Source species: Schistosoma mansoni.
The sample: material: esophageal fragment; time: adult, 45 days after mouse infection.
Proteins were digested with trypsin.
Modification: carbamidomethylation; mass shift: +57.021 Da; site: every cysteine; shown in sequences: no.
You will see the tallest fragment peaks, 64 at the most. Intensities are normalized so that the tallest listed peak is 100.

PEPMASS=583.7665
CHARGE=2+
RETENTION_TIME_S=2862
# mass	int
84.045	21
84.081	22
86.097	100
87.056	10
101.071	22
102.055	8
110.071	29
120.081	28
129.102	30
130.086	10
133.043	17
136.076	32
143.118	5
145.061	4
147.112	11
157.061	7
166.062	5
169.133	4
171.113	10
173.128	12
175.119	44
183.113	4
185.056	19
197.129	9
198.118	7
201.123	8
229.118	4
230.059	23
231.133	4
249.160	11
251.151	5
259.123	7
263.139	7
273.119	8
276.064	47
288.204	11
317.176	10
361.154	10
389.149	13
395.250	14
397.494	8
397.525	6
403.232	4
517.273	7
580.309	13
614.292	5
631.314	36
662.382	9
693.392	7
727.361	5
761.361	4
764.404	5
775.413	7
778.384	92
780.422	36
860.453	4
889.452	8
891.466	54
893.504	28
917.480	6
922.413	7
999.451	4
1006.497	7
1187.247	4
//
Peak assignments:
175.119  y1 +R
403.232  y3 +LD
517.273  y4 +N
631.314  y5 +N
778.384  y6 +F
891.466  y7 +I
1006.497  y8 +D
276.064  b2 +CD
389.149  b3 +I
273.119  y2-NH3
614.292  y5-NH3
761.361  y6-NH3
133.043  a1
361.154  a3
201.123  internal DI-CO
229.118  internal DI
86.097  imm L/I
87.056  imm N
120.081  imm F
First choice: CDIFNNLDR (confidence 99%)
PTMs: only the fixed ones; Order taken from the database: L7-D8